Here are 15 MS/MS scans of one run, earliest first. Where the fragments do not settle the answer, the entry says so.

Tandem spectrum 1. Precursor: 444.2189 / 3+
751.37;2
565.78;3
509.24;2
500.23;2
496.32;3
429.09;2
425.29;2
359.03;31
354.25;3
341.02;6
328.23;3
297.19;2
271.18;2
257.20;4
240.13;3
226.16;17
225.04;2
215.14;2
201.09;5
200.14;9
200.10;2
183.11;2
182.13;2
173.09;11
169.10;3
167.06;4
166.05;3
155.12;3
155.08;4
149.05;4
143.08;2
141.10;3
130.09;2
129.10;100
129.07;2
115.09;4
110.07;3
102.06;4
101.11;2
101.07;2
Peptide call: AEIEHAEKEKM[Oxidation]
Match probability: 90%
Elemental formula: C55H91N15O21S
Calculated mass: 1329.6235 Da
Precursor error: +8.6 ppm
From protein: T-complex protein 1 subunit beta (CCT2, P78371)
Location: 265-275
Precursor neutral mass: 1329.635 Da
Identified fragments: 101.11 (imm(K)), 102.06 (imm(E)), 110.07 (imm(H)), 166.05 (y1), 173.09 (a2), 201.09 (b2), 500.23 (y8-H2O++), 509.24 (y8++), 565.78 (y9++), 751.37 (y6)

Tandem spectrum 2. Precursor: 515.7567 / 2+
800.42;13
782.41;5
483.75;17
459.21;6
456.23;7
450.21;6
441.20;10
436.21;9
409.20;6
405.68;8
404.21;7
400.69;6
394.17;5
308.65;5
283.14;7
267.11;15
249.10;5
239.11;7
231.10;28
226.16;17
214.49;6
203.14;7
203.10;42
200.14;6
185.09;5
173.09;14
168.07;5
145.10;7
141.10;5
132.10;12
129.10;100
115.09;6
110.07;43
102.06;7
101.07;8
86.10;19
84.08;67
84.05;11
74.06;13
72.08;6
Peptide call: HEM[Oxidation]KGQTAI
Match probability: 90%
Elemental formula: C42H71N13O15S
Calculated mass: 1029.4913 Da
Precursor error: +7.3 ppm
From protein: Copper-transporting ATPase 2 (ATP7B, P35670)
Location: 1172-1180
Precursor neutral mass: 1029.499 Da
Identified fragments: 74.06 (imm(T)), 84.05 (imm(E-H2O)), 84.08 (imm(K-NH3)), 86.10 (imm(L/I)), 101.07 (imm(Q)), 102.06 (imm(E)), 110.07 (imm(H)), 132.10 (y1), 203.14 (y2), 239.11 (a2), 249.10 (b2-H2O), 267.11 (b2), 405.68 (b7-H2O++), 441.20 (b8-H2O++), 450.21 (b8++), 483.75 (p-CH4SO++)

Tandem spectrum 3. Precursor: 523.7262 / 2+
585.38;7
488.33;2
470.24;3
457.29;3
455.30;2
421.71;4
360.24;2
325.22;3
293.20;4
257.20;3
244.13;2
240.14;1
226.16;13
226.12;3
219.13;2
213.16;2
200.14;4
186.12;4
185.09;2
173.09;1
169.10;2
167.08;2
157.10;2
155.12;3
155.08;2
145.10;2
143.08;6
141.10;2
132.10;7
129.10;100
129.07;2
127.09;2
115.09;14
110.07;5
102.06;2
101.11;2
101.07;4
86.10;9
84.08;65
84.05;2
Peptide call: SEHSSENGSL
Match probability: 50%
Precursor neutral mass: 1045.438 Da
Identified fragments: 84.05 (imm(E-H2O)), 86.10 (imm(L/I)), 102.06 (imm(E)), 110.07 (imm(H)), 132.10 (y1), 219.13 (y2)

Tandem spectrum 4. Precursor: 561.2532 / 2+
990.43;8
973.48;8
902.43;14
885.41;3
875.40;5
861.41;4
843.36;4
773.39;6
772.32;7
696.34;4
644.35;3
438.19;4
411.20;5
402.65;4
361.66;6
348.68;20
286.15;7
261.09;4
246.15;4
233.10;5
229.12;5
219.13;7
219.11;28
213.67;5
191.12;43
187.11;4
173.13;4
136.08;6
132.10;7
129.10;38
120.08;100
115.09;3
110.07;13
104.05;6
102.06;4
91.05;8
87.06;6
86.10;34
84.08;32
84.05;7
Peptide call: METDDAGNRL
Match probability: 55%
Close rivals: MEM[Oxidation]NPISGNL - 5%
Precursor neutral mass: 1120.492 Da
Identified fragments, taking the likeliest candidate: 84.05 (imm(E-H2O)), 86.10 (imm(L/I)), 87.06 (imm(N)), 102.06 (imm(E)), 104.05 (imm(M)), 132.10 (y1), 233.10 (a2), 261.09 (b2), 861.41 (y8), 990.43 (y9)
Probable second peptide in the scan: FAEERNQNL (2+, m/z 560.78): 219.11 (b2), 246.15 (y2), 644.35 (y5), 773.39 (y6), 875.40 (b7), 902.43 (y7), 973.48 (y8)

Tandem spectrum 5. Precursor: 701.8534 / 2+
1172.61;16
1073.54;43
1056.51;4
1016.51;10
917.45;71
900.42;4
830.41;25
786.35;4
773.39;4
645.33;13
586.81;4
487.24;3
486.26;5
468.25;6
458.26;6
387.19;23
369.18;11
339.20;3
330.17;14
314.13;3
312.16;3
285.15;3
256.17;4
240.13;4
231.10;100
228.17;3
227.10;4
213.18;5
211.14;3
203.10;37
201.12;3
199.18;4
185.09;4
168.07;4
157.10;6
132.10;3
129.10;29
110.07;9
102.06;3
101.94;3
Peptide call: TEVGVSGQGRDNAL
Match probability: 99%
Elemental formula: C56H95N19O23
Calculated mass: 1401.6848 Da
Precursor error: +5.3 ppm
From protein: Protein unc-45 homolog A (UNC45A, Q9H3U1)
Location: 303-316
Precursor neutral mass: 1401.692 Da
Identified fragments: 102.06 (imm(E)), 129.10 (internal-VG-CO), 132.10 (y1), 157.10 (internal-VG), 203.10 (a2), 231.10 (b2), 256.17 (internal-VGV), 312.16 (b3-H2O), 330.17 (b3), 369.18 (b4-H2O), 387.19 (b4), 458.26 (a5), 468.25 (b5-H2O), 486.26 (b5), 586.81 (y12++), 645.33 (y6), 773.39 (y7), 830.41 (y8), 900.42 (y9-NH3), 917.45 (y9), 1016.51 (y10), 1056.51 (y11-NH3), 1073.54 (y11), 1172.61 (y12)

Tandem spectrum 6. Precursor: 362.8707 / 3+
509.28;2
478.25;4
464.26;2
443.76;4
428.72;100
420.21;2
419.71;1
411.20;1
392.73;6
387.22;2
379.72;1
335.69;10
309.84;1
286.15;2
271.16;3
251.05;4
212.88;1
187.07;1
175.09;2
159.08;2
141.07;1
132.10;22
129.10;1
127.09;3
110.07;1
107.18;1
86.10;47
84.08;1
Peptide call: GEERRLDVL
Match probability: 85%
Elemental formula: C45H79N15O16
Calculated mass: 1085.5829 Da
Precursor error: +6.8 ppm
From protein: Peroxisome assembly protein 26 (PEX26, Q7Z412)
Location: 188-196
Precursor neutral mass: 1085.590 Da
Identified fragments: 86.10 (imm(L/I)), 132.10 (y1), 159.08 (a2), 187.07 (b2), 419.71 (b7-H2O++), 420.21 (b7-NH3++), 428.72 (b7++), 478.25 (b8++)

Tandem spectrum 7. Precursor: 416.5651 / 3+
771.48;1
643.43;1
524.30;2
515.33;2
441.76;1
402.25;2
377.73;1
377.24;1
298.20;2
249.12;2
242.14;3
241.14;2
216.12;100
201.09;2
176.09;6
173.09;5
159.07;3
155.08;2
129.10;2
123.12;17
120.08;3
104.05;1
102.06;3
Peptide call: AEFEQKINRL
Match probability: 90%
Elemental formula: C55H90N16O17
Calculated mass: 1246.6670 Da
Precursor error: +5.2 ppm
From protein: Pericentriolar material 1 protein (PCM1, Q15154)
Location: 653-662
Precursor neutral mass: 1246.673 Da
Identified fragments: 102.06 (imm(E)), 120.08 (imm(F)), 173.09 (a2), 201.09 (b2), 377.73 (y6-NH3++), 402.25 (y3), 441.76 (y7-H2O++), 515.33 (y4), 524.30 (y8++), 643.43 (y5), 771.48 (y6)

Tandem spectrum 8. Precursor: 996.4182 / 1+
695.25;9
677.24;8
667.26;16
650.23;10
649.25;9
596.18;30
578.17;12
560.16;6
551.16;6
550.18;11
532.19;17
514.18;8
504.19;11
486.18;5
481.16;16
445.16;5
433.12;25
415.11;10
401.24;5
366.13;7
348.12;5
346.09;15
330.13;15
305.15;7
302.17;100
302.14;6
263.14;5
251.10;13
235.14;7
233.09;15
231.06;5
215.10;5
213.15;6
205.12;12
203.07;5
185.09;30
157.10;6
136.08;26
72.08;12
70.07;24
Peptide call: YSDDDVPSV
Match probability: 99%
Elemental formula: C42H61N9O19
Calculated mass: 995.4084 Da
Precursor error: +2.6 ppm
From protein: ATPase family AAA domain-containing protein 2 (ATAD2, Q6PL18)
Location: 750-758
Precursor neutral mass: 995.411 Da
Identified fragments: 70.07 (imm(P)), 72.08 (imm(V)), 136.08 (imm(Y)), 157.10 (internal-PS-CO), 185.09 (internal-PS), 203.07 (internal-SD), 205.12 (y2), 215.10 (internal-DV), 231.06 (internal-DD), 251.10 (b2), 302.17 (y3), 330.13 (internal-DDV), 346.09 (internal-DDD), 366.13 (b3), 401.24 (y4), 433.12 (internal-SDDD), 445.16 (internal-DDDV), 481.16 (b4), 578.17 (b5-H2O), 596.18 (b5), 667.26 (a6), 677.24 (b6-H2O), 695.25 (b6)

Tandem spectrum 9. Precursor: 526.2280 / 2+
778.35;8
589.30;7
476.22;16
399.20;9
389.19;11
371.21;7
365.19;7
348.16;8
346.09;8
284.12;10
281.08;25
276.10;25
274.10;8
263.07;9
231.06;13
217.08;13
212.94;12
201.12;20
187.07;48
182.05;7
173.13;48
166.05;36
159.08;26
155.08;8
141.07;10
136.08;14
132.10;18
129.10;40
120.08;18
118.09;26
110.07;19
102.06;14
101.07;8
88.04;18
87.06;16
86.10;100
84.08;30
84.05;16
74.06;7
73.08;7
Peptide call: GESPGPFVDM[Oxidation]
Match probability: 90%
Elemental formula: C45H66N10O17S
Calculated mass: 1050.4328 Da
Precursor error: +8.2 ppm
From protein: Protein NYNRIN (NYNRIN, Q9P2P1)
Location: 238-247
Precursor neutral mass: 1050.441 Da
Identified fragments: 84.05 (imm(E-H2O)), 88.04 (imm(D)), 102.06 (imm(E)), 120.08 (imm(F)), 159.08 (a2), 166.05 (y1), 187.07 (b2), 217.08 (y2-CH4SO), 263.07 (y2-H2O), 274.10 (b3), 281.08 (y2), 399.20 (internal-PGPF), 778.35 (y7)

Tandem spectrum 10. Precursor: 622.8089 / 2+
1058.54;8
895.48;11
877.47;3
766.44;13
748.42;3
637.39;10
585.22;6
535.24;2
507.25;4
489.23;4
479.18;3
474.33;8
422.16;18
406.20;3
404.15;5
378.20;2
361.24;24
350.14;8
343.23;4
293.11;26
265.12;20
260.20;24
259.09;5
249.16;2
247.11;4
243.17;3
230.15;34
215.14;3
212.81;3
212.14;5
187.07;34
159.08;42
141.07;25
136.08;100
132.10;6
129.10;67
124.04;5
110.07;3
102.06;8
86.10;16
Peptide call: GEYEEYITKL
Match probability: 99%
Elemental formula: C57H85N11O20
Calculated mass: 1243.5972 Da
Precursor error: +4.8 ppm
From protein: Ornithine aminotransferase, mitochondrial (OAT, P04181)
Location: 121-130
Precursor neutral mass: 1243.603 Da
Identified fragments: 86.10 (imm(L/I)), 102.06 (imm(E)), 132.10 (y1), 136.08 (imm(Y)), 159.08 (a2), 187.07 (b2), 212.14 (internal-TK-H2O), 215.14 (internal-IT), 230.15 (internal-TK), 243.17 (y2-NH3), 259.09 (internal-EE), 260.20 (y2), 265.12 (internal-EY-CO), 293.11 (internal-EY), 343.23 (y3-H2O), 350.14 (b3), 361.24 (y3), 378.20 (internal-YIT), 404.15 (internal-EYE-H2O), 406.20 (internal-EYI), 422.16 (internal-EYE), 474.33 (y4), 479.18 (b4), 507.25 (internal-EYIT), 535.24 (internal-EEYI), 585.22 (internal-YEEY), 637.39 (y5), 748.42 (y6-H2O), 766.44 (y6), 877.47 (y7-H2O), 895.48 (y7), 1058.54 (y8)

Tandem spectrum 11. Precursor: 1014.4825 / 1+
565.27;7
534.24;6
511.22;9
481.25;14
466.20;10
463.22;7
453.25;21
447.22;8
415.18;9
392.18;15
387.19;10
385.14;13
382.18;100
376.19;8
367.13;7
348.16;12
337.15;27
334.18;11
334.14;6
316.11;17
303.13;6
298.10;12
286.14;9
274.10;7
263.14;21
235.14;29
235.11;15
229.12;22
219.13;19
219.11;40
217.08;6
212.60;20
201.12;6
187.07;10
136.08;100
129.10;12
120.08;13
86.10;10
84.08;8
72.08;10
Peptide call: FAYVEGESL
Match probability: 99%
Elemental formula: C47H67N9O16
Calculated mass: 1013.4706 Da
Precursor error: +4.6 ppm
From protein: Cysteine desulfurase (NFS1, Q9Y697)
Location: 358-366
Precursor neutral mass: 1013.475 Da
Identified fragments: 72.08 (imm(V)), 86.10 (imm(L/I)), 120.08 (imm(F)), 136.08 (imm(Y)), 187.07 (internal-EG), 201.12 (y2-H2O), 217.08 (internal-ES), 219.11 (b2), 219.13 (y2), 229.12 (internal-VE), 235.11 (internal-AY), 235.14 (internal-YV-CO), 263.14 (internal-YV), 274.10 (internal-GES), 286.14 (internal-VEG), 298.10 (internal-EGE-H2O), 316.11 (internal-EGE), 334.18 (internal-AYV), 382.18 (b3), 387.19 (y4-H2O), 392.18 (internal-YVE), 415.18 (internal-VEGE), 453.25 (a4), 463.22 (internal-AYVE), 481.25 (b4), 534.24 (y5)

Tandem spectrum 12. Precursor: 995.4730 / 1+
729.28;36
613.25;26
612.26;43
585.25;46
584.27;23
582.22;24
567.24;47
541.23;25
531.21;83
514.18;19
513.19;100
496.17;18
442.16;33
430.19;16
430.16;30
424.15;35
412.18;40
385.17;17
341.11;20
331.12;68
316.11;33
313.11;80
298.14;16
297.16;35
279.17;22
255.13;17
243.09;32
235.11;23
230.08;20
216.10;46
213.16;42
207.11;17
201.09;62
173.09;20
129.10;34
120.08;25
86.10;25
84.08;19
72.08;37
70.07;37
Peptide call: AEDNTVSFL
Match probability: 99%
Elemental formula: C43H66N10O17
Calculated mass: 994.4607 Da
Precursor error: +5.0 ppm
From protein: Platelet glycoprotein 4 (CD36, P16671)
Location: 107-115
Precursor neutral mass: 994.466 Da
Identified fragments: 72.08 (imm(V)), 86.10 (imm(L/I)), 120.08 (imm(F)), 173.09 (a2), 201.09 (b2), 279.17 (y2), 313.11 (internal-DNT-H2O), 316.11 (b3), 331.12 (internal-DNT), 430.16 (b4), 430.19 (internal-DNTV), 513.19 (b5-H2O), 514.18 (b5-NH3), 531.21 (b5), 612.26 (b6-H2O), 613.25 (b6-NH3)

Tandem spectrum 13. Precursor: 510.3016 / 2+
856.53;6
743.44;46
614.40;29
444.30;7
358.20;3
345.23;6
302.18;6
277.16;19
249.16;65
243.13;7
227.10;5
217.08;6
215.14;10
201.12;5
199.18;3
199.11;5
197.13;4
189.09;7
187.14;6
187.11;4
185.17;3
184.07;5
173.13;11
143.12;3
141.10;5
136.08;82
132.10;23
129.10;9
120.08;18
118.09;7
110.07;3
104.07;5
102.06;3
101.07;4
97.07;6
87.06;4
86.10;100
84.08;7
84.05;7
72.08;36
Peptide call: YLEGLVRGL
Match probability: 99%
Elemental formula: C47H78N12O13
Calculated mass: 1018.5811 Da
Precursor error: +7.4 ppm
From protein: V-type proton ATPase subunit d 1 (ATP6V0D1, P61421)
Location: 15-23
Precursor neutral mass: 1018.589 Da
Identified fragments: 72.08 (imm(V)), 84.05 (imm(E-H2O)), 86.10 (imm(L/I)), 102.06 (imm(E)), 132.10 (y1), 136.08 (imm(Y)), 215.14 (internal-LE-CO), 243.13 (internal-LE), 249.16 (a2), 277.16 (b2), 345.23 (y3), 444.30 (y4), 614.40 (y6), 743.44 (y7), 856.53 (y8)

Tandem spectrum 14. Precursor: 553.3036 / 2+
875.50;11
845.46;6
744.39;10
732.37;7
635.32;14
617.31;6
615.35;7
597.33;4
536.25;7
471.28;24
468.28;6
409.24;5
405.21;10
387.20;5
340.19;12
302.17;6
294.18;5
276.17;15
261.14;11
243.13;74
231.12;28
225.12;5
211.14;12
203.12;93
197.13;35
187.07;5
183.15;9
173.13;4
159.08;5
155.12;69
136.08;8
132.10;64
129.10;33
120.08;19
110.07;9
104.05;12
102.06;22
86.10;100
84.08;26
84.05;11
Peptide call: VMFKEPIEI
Match probability: 99%
Elemental formula: C52H84N10O14S
Calculated mass: 1104.5889 Da
Precursor error: +3.4 ppm
From protein: BTB/POZ domain-containing protein 1 (BTBD1, Q9H0C5)
Location: 409-417
Precursor neutral mass: 1104.593 Da
Identified fragments: 84.05 (imm(E-H2O)), 84.08 (imm(K-NH3)), 86.10 (imm(L/I)), 102.06 (imm(E)), 104.05 (imm(M)), 120.08 (imm(F)), 132.10 (y1), 183.15 (internal-PI-CO), 203.12 (a2), 211.14 (internal-PI), 231.12 (b2), 243.13 (y2-H2O), 261.14 (y2), 276.17 (internal-FK), 340.19 (internal-EPI), 387.20 (internal-FKE-H2O), 405.21 (internal-FKE), 468.28 (internal-KEPI), 471.28 (y4), 536.25 (internal-MFKE), 617.31 (b5-H2O), 635.32 (b5), 732.37 (b6), 845.46 (b7), 875.50 (y7)

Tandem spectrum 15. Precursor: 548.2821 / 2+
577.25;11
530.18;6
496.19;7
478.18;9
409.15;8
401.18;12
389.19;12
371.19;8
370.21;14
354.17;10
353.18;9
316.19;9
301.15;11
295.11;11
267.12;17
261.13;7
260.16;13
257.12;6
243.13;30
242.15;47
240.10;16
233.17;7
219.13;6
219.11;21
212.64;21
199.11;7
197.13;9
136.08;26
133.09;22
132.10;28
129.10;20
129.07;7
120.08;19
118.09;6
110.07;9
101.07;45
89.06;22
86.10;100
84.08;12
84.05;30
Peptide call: YMNSVIQQL
Match probability: 99%
Elemental formula: C48H78N12O15S
Calculated mass: 1094.5430 Da
Precursor error: +6.0 ppm
Precursor neutral mass: 1094.550 Da
Identified fragments: 84.05 (imm(Q-NH3)), 86.10 (imm(L/I)), 101.07 (imm(Q)), 132.10 (y1), 136.08 (imm(Y)), 242.15 (y2-H2O), 243.13 (y2-NH3), 260.16 (y2), 267.12 (a2), 295.11 (b2), 301.15 (internal-NSV), 370.21 (y3-H2O), 371.19 (y3-NH3), 409.15 (b3), 478.18 (b4-H2O), 496.19 (b4), 577.25 (b5-H2O)

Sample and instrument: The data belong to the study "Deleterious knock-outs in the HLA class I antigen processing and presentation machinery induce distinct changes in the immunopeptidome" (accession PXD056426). Source species: Homo sapiens. Sample conditions: strain: HAP1; material: cultured cells; extract: HLA class I immunopeptides (W6/32 immunoprecipitation). Protease digestion: not performed. The instrument in this experiment was Q Exactive HF; ions were fragmented by HCD.